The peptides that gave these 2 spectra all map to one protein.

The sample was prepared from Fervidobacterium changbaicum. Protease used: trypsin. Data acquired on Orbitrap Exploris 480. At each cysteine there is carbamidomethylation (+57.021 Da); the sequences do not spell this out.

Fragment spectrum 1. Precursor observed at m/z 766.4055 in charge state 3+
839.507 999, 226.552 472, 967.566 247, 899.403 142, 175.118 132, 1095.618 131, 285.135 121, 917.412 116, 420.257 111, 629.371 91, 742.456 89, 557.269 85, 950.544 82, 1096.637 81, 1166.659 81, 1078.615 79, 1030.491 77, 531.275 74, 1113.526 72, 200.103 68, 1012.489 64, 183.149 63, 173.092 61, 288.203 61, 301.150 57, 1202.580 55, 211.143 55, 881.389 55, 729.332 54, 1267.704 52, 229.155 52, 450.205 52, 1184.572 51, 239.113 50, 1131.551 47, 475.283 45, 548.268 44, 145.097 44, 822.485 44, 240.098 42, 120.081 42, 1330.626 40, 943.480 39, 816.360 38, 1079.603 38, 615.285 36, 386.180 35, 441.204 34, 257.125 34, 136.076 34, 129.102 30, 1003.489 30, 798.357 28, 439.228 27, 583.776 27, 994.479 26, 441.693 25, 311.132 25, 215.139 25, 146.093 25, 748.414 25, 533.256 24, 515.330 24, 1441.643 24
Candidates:
#1 FHTQTGGSTLTAQQPLNNIIR | 99%
Labelled peaks:
m/z 175.118: y1
m/z 288.203: y2
m/z 515.330: y4
m/z 629.371: y5
m/z 742.456: y6
m/z 839.507: y7
m/z 420.257: y7^2+
m/z 967.566: y8
m/z 1095.618: y9
m/z 1166.659: y10
m/z 1267.704: y11
m/z 285.135: b2
m/z 386.180: b3
m/z 615.285: b5
m/z 729.332: b7
m/z 816.360: b8
m/z 917.412: b9
m/z 1030.491: b10
m/z 1131.551: b11
m/z 1202.580: b12
m/z 1330.626: b13
m/z 822.485: y7-NH3
m/z 950.544: y8-NH3
m/z 798.357: b8-H2O
m/z 899.403: b9-H2O
m/z 450.205: b9-H2O^2+
m/z 1012.489: b10-H2O
m/z 1113.526: b11-H2O
m/z 557.269: b11-H2O^2+
m/z 1184.572: b12-H2O
m/z 145.097: internal TA-CO
m/z 173.092: internal TA
m/z 183.149: internal PL-CO
m/z 200.103: internal AQ
m/z 211.143: internal PL
m/z 215.139: internal TL
m/z 239.113: internal HT
m/z 257.125: internal QQ
m/z 301.150: internal TAQ
m/z 439.228: internal PLNN
m/z 120.081: F immonium

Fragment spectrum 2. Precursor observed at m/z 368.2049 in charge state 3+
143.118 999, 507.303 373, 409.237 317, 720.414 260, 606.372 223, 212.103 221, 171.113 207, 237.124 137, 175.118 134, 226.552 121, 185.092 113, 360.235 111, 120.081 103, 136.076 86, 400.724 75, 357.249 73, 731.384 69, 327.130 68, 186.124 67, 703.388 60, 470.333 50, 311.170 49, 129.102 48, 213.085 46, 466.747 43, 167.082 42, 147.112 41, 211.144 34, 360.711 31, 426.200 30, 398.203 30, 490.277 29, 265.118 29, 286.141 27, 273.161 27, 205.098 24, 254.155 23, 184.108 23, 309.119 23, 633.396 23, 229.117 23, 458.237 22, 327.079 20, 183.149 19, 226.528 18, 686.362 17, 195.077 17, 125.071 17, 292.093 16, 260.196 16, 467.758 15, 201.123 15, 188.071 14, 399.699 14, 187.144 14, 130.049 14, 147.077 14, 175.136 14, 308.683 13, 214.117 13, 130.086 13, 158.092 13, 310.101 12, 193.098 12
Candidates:
#1 GLDPNVFGKR | 99%
Labelled peaks:
m/z 175.118: y1
m/z 360.235: y3
m/z 507.303: y4
m/z 254.155: y4^2+
m/z 606.372: y5
m/z 720.414: y6
m/z 360.711: y6^2+
m/z 409.237: y7^2+
m/z 273.161: y7^3+
m/z 466.747: y8^2+
m/z 171.113: b2
m/z 286.141: b3
m/z 158.092: y1-NH3
m/z 490.277: y4-NH3
m/z 703.388: y6-NH3
m/z 400.724: y7-NH3^2+
m/z 458.237: y8-NH3^2+
m/z 143.118: a2
m/z 184.108: internal PN-CO
m/z 185.092: internal DP-CO
m/z 186.124: internal GK
m/z 201.123: internal LD-CO
m/z 205.098: internal FG
m/z 212.103: internal PN
m/z 213.085: internal DP
m/z 214.117: internal NV
m/z 229.117: internal LD
m/z 311.170: internal PNV
m/z 327.130: internal DPN
m/z 426.200: internal DPNV
m/z 120.081: F immonium

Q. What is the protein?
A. Methylmalonyl-CoA mutase (CBS1_07760, A0ABX5QT30).

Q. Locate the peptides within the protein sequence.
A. GLDPNVFGKR (268-277), FHTQTGGSTLTAQQPLNNIIR (322-342).

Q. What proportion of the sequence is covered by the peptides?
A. The coverage comes to 31 of 554 residues, or 6%.